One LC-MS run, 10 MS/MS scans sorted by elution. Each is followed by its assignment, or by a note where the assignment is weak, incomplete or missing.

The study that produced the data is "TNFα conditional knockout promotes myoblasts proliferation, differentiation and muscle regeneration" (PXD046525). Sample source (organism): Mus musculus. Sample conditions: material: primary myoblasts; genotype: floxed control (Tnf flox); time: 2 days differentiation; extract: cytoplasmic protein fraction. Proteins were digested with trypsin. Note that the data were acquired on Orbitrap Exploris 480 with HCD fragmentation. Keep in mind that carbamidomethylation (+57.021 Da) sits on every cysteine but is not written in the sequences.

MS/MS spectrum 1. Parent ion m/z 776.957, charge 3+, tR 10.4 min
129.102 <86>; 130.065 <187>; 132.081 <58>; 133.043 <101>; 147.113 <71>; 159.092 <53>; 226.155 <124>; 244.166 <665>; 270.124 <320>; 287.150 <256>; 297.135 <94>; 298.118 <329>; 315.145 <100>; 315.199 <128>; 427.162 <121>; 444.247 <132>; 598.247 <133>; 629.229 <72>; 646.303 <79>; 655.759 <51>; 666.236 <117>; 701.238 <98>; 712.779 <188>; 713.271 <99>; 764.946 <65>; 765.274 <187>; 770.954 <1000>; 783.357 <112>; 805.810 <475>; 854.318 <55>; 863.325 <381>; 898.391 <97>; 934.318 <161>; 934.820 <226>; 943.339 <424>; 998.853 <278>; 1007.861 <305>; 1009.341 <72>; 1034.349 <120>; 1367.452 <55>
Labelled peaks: y(1) 147.113, y(2) 244.166, y(3) 315.199, y(4) 444.247, y(6) 646.303, y(7) 783.357, y(8) 898.391, y(10)^2 598.247, y(11)^2 655.759, y(12)^2 712.779, y(14)^2 805.810, y(15)^2 863.325, y(16)^2 943.339, y(16)^3 629.229, y(17)^2 1007.861, b(2) 315.145, y(1)-H2O 129.102, y(2)-H2O 226.155, y(15)-H2O^2 854.318, y(16)-NH3^2 934.820, y(17)-H2O^2 998.853, b(2)-H2O 297.135, b(2)-NH3 298.118, b(3)-NH3 427.162, b(5)-H2O 701.238, b(17)-H2O^2 1034.349, a(2) 287.150, parent-H2O^3 770.954, immonium C(cam) 133.043, immonium W 159.092
Proposed peptide: QWECDGENDCHDHSDEAPK (99%)
Mods: only the fixed ones
Explained intensity: 83%
Neutral mass: 2327.849 Da

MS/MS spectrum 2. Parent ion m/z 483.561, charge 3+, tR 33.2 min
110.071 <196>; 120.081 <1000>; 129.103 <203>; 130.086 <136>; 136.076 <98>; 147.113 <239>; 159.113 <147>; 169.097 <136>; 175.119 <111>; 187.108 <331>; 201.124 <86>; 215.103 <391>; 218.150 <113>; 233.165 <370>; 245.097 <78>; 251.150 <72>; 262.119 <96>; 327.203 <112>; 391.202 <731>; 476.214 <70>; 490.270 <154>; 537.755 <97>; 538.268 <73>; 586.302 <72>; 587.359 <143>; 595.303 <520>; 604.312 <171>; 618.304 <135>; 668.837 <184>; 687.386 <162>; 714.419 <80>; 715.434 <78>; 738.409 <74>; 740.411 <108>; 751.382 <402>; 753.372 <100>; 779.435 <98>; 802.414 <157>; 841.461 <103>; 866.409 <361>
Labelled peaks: y(1) 175.119, y(5) 618.304, y(9)^2 537.755, immonium F 120.081
Proposed peptide: MDKPPDFPVSCR (90%)
Mods: only the fixed ones
Explained intensity: 17%
Neutral mass: 1447.661 Da
Apparently also in the isolation window: VDFNVPM[+15.9949]K, 2+, precursor 483.24. Ions: y(1) 147.113, b(2) 215.103, y(3) 391.202, b(4) 476.214, y(4) 490.270, y(5) 604.312, y(6) 751.382, y(7) 866.409

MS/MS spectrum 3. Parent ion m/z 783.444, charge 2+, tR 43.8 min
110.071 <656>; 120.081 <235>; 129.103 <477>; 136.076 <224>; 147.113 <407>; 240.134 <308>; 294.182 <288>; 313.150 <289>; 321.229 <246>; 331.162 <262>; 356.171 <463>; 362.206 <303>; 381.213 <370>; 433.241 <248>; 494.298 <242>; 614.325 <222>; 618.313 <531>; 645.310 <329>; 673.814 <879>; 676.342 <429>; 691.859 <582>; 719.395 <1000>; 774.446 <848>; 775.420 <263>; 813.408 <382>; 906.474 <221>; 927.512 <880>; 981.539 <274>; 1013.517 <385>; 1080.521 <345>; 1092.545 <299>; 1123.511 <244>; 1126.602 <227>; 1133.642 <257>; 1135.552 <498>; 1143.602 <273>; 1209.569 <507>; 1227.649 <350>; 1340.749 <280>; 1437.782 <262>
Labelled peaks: y(1) 147.113, y(4) 362.206, y(5) 433.241, y(7) 676.342, y(8) 813.408, y(10) 1013.517, y(11) 1126.602, y(12) 1227.649, y(12)^2 614.325, y(13) 1340.749, y(14) 1437.782, y(14)^2 719.395, b(10) 1133.642, y(1)-H2O 129.103, b(3)-H2O 321.229, parent-H2O^2 774.446, immonium H 110.071
Proposed peptide: KPLTLSLHGWAGTGK (99%)
Mods: none
Explained intensity: 44%
Neutral mass: 1564.873 Da

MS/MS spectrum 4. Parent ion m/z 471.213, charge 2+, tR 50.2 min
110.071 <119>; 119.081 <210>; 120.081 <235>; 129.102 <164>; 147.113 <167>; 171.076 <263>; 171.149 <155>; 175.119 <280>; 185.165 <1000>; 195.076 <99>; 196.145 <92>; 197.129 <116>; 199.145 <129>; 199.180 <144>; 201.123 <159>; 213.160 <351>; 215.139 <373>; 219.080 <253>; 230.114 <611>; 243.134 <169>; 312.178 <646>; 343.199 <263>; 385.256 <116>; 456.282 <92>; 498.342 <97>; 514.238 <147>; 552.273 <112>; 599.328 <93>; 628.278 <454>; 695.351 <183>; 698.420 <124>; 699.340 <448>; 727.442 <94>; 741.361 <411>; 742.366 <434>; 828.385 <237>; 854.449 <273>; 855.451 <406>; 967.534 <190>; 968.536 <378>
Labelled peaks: y(1) 147.113, y(5) 695.351, y(1)-H2O 129.102, a(2) 219.080, immonium F 120.081
Proposed peptide: DMNFTWK (90%)
Mods: none
Explained intensity: 10%
Neutral mass: 940.411 Da
Apparently also in the isolation window: VLTQLLLNSDHR, 3+, precursor 470.27. Ions: y(1) 175.119, b(2) 213.160, y(2) 312.178, y(4) 514.238, y(5) 628.278, y(6) 741.361, y(7) 854.449, y(8) 967.534

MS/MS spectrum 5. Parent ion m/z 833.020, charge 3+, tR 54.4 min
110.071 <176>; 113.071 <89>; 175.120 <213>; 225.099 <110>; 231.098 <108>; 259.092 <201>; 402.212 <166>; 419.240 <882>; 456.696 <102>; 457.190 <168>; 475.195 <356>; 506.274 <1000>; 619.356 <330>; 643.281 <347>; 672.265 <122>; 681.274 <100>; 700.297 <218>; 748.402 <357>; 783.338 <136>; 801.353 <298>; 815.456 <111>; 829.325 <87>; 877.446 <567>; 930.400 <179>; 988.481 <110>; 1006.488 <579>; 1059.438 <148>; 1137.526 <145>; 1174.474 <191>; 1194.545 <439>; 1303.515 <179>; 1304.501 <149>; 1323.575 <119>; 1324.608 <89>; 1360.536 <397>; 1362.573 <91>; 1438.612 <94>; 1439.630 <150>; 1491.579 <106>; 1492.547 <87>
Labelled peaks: y(1) 175.120, y(3) 419.240, y(4) 506.274, y(5) 619.356, y(6) 748.402, y(7) 877.446, y(8) 1006.488, y(9) 1137.526, y(10) 1194.545, y(11) 1323.575, y(12) 1438.612, b(2) 225.099, b(4) 475.195, b(6) 643.281, b(7) 700.297, b(8) 801.353, b(9) 930.400, b(10) 1059.438, b(11) 1174.474, b(12) 1303.515, b(13) 1360.536, b(14) 1491.579, y(3)-NH3 402.212, y(8)-H2O 988.481, b(4)-H2O 457.190, b(8)-H2O 783.338, b(9)-H2O^2 456.696, int TE 231.098, int EE 259.092, immonium H 110.071
Proposed peptide: HSSYPAGTEEDEGMEEELSPFR (99%)
Mods: none
Explained intensity: 89%
Neutral mass: 2496.038 Da

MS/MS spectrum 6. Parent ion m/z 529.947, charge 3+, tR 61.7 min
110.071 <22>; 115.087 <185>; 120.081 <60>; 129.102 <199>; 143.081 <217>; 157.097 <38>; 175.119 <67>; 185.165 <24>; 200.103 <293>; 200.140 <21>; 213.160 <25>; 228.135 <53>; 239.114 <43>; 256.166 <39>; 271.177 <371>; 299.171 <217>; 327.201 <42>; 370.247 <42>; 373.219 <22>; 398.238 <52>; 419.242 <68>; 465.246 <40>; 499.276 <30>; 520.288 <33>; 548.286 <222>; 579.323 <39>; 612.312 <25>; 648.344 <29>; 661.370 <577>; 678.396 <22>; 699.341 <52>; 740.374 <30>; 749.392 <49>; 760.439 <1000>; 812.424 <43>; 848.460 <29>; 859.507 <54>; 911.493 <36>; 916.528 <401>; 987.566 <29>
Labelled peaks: y(1) 175.119, y(3) 373.219, y(4) 520.288, y(5) 648.344, y(6) 749.392, y(7) 848.460, b(4) 465.246, b(5) 612.312, b(6) 740.374, immonium H 110.071, immonium F 120.081
Proposed peptide: HDVLFQVTQFPTR (90%)
Mods: none
Explained intensity: 8%
Neutral mass: 1586.819 Da
Apparently also in the isolation window: AAGVVLEMIR, 2+, precursor 529.81. Ions: b(2) 143.081, b(3) 200.103, b(4) 299.171, b(5) 398.238, y(3) 419.242, y(4) 548.286, y(5) 661.370, y(6) 760.439, y(7) 859.507, y(8) 916.528, y(9) 987.566

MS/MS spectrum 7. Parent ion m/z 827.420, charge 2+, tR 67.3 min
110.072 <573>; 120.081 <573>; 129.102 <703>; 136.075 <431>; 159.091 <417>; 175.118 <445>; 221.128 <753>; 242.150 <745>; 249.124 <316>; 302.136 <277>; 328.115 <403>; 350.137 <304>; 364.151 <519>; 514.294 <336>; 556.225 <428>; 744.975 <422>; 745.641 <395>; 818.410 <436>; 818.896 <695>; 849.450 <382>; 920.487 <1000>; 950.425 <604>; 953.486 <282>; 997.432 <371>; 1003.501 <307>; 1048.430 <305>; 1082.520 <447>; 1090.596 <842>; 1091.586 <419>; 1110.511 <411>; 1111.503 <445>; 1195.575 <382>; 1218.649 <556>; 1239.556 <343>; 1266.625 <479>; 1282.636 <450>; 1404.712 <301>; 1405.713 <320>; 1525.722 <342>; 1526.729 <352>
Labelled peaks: y(1) 175.118, y(7) 953.486, y(8) 1082.520, y(10) 1282.636, y(13) 1525.722, parent-H2O^2 818.410, parent-NH3^2 818.896, immonium F 120.081, y(13)+i 1526.729
Proposed peptide: KGADSLENFLFQER (90%)
Mods: none
Explained intensity: 22%
Neutral mass: 1652.825 Da

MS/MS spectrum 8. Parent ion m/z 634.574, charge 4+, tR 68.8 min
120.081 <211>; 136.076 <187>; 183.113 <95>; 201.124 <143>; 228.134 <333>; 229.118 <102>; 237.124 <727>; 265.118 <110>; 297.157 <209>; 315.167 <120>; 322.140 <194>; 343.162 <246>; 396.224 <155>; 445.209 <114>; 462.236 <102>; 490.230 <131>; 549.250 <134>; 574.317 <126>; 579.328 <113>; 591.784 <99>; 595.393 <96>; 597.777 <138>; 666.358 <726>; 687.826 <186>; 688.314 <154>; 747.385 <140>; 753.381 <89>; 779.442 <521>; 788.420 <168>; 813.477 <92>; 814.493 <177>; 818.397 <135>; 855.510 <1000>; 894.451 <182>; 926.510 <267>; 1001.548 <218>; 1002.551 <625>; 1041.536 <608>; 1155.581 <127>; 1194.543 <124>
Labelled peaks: y(5) 574.317, y(7) 788.420, b(2) 228.134, b(10) 1194.543, b(10)^2 597.777, b(13)^2 753.381, y(18)-H2O^2 1041.536, b(12)-H2O^2 687.826, b(12)-NH3^2 688.314, immonium F 120.081
Proposed peptide: NLAHQHQSMFPTLEIDVEGQLK (60%)
Neutral mass: 2534.267 Da

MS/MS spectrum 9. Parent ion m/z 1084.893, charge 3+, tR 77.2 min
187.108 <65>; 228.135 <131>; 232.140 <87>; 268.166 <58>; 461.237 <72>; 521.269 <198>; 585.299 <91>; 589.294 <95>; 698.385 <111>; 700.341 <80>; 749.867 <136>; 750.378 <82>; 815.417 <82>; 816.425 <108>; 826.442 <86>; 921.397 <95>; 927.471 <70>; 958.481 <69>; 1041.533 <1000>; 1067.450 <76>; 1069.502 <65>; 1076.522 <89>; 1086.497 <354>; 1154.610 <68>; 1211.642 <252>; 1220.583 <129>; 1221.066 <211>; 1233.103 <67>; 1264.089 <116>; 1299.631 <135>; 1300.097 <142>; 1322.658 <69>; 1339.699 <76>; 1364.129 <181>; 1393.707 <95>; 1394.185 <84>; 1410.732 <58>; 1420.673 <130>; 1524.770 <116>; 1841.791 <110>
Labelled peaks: y(4) 461.237, y(5) 589.294, y(7) 816.425, y(9) 1041.533, y(9)^2 521.269, y(10) 1154.610, y(11) 1211.642, y(12) 1339.699, y(13) 1410.732, y(14) 1524.770, b(2) 228.135, b(5) 585.299, b(6) 698.385, b(7) 826.442, y(12)-NH3 1322.658, y(13)-NH3 1393.707, int GLP 268.166
Proposed peptide: NLTQQLQTTCQTVLVNAQGLPQNIQDQAK (90%)
Mods: only the fixed ones
Explained intensity: 50%
Neutral mass: 3251.657 Da

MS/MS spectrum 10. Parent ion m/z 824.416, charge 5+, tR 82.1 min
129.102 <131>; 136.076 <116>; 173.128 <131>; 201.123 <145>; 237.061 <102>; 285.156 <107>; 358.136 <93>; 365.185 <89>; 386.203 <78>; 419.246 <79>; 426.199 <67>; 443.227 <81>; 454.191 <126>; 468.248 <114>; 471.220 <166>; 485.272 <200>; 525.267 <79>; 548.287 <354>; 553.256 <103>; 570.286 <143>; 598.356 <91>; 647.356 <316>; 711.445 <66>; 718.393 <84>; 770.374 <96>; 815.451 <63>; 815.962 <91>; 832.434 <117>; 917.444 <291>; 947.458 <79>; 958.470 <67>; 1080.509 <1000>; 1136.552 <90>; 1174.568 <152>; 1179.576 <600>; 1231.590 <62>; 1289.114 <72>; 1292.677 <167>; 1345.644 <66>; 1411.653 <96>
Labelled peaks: y(3) 419.246, y(4) 548.287, y(5) 647.356, y(6) 718.393, y(7) 832.434, y(8) 947.458, y(33)^3 1136.552, b(2) 201.123, b(4) 386.203, b(5) 485.272, b(6) 598.356, b(7) 711.445, b(5)-NH3 468.248, a(2) 173.128, int ANV 285.156, immonium Y 136.076
Proposed peptide: SLANVILGGYGTTSTAGGKPMEISGTHTEINLDNAVEMIR (90%)
Mods: none
Explained intensity: 35%
Neutral mass: 4117.044 Da